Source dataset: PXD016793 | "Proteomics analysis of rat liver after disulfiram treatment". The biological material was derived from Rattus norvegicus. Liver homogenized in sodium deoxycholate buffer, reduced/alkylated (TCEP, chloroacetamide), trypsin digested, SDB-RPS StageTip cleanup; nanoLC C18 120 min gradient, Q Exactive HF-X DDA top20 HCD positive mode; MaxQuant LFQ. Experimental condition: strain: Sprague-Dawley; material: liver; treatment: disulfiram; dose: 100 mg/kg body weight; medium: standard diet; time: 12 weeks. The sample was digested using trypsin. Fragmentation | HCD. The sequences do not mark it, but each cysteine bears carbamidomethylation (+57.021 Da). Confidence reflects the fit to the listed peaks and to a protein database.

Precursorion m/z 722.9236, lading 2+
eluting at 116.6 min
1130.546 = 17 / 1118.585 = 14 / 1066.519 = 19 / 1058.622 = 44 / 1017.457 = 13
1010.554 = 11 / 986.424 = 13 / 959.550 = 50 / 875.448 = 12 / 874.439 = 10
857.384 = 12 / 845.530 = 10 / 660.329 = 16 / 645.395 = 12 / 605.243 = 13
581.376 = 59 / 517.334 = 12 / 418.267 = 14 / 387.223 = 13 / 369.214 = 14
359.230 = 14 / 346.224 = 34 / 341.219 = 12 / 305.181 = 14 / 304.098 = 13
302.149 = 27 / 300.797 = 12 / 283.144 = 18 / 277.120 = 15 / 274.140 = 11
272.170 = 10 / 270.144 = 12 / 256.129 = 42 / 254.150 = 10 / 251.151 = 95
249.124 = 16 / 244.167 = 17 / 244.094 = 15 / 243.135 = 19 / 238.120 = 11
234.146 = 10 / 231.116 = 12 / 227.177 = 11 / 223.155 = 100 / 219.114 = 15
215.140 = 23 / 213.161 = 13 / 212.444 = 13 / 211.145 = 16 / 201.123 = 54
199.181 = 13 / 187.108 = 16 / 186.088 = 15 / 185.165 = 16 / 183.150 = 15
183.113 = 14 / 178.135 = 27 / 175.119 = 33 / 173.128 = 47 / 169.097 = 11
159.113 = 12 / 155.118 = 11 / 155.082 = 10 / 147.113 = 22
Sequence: VSSIVNSIQVLASK
P(correct): 99%
Close rivals: none
Molecular formula: C63H113N17O21; Precursor mass error: +2.0 ppm; Matched intensity: 25%; Bonds covered: 10 of 13; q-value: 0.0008; Neutral mass: 1443.833 Da; Peptide ends: one end was not made by the enzyme; Order not fixed by the main ion series: V1-S2, N6-I8
Ion assignments:
- y9, 959.550
- y10, 1058.622
- b3-H2O, 256.129
- y1, 147.113
- b2, 187.108
- b4-H2O, 369.214
- a4, 359.230
- y3, 305.181
- y4, 418.267
- b4, 387.223
- y5, 517.334
- y6, 645.395
- a2, 159.113
- internal IQV, 341.219
- b10-NH3, 1010.554
- b3, 274.140
- b2-H2O, 169.097
- y2, 234.146